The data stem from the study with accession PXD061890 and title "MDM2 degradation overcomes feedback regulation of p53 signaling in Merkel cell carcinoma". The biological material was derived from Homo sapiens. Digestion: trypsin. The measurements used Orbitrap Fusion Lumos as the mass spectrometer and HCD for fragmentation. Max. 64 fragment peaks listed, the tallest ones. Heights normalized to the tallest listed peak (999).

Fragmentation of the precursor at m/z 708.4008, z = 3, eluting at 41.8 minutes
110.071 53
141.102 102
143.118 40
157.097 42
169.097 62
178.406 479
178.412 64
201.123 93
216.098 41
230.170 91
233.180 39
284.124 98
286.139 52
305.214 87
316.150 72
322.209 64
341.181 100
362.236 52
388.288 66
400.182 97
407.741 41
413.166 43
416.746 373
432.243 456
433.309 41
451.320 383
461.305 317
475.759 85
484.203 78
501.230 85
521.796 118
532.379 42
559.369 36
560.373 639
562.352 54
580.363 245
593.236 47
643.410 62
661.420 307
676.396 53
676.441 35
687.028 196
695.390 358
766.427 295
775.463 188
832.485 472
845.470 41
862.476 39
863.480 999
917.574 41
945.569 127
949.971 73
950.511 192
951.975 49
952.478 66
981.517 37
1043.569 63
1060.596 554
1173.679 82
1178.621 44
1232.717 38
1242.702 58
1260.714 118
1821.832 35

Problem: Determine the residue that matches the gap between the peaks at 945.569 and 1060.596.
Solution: Spacing 115.027 -> aspartate (D), residue mass 115.027.

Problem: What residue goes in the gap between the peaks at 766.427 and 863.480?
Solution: The match is proline (P): gap 97.053, residue mass 97.053.

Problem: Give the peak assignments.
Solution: y1 = 451.320, y2 = 580.363, y3 = 695.390, y4 = 766.427, y5 = 863.480, y5²⁺ = 432.243, y6 = 950.511, y6²⁺ = 475.759, y8 = 1178.621, b1 = 362.236, b2 = 461.305, b3 = 560.373, b4 = 661.420, b5 = 775.463, b6 = 832.485, b7 = 945.569, b8 = 1060.596, b9 = 1173.679, b10 = 1260.714, y2-H2O = 562.352, y5-H2O = 845.470, b4-H2O = 643.410, b8-NH3 = 1043.569, b10-H2O = 1242.702, a2 = 433.309, a3 = 532.379, a7 = 917.574, a10 = 1232.717, internal-PA-CO = 141.102, internal-PA = 169.097, internal-VT = 201.123, internal-TN = 216.098, internal-PAD = 284.124, internal-GLD = 286.139, internal-DLS = 316.150, internal-NGLD = 400.182, internal-PADE = 413.166, cleaved tag = 305.214

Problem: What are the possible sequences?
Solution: [TMTpro]-GVVTNGLDLSPADEK[TMTpro], 0.99